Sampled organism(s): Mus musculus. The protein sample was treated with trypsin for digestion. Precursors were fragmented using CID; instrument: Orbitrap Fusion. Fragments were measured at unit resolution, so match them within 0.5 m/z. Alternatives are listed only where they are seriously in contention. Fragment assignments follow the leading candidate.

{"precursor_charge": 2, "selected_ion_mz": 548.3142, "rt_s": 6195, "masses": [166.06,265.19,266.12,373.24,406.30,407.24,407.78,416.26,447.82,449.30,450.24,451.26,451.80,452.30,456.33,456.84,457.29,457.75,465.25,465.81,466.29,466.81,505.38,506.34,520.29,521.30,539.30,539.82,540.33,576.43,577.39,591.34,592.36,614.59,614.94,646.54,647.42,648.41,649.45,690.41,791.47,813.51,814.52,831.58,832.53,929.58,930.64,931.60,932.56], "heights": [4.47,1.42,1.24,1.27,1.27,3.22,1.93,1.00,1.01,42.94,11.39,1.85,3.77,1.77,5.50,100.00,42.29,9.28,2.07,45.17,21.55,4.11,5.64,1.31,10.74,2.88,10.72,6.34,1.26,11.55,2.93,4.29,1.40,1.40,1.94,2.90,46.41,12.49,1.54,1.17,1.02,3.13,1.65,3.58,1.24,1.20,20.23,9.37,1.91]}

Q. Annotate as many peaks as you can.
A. 166.06 -> y1; 265.19 -> y2; 449.30 -> y4; 520.29 -> y5; 591.34 -> y6; 505.38 -> b2; 576.43 -> b3; 647.42 -> b4; 831.58 -> b6; 930.64 -> b7; 813.51 -> b6-H2O; 539.30 -> prec-H2O²⁺; 450.24 -> y4 13C; 506.34 -> b2 13C; 521.30 -> y5 13C; 577.39 -> b3 13C; 592.36 -> y6 13C; 648.41 -> b4 13C; 814.52 -> b6-H2O 13C; 832.53 -> b6 13C; 931.60 -> b7 13C

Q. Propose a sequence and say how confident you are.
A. [iTRAQ8plex]-TVAAPSVF
Confidence: good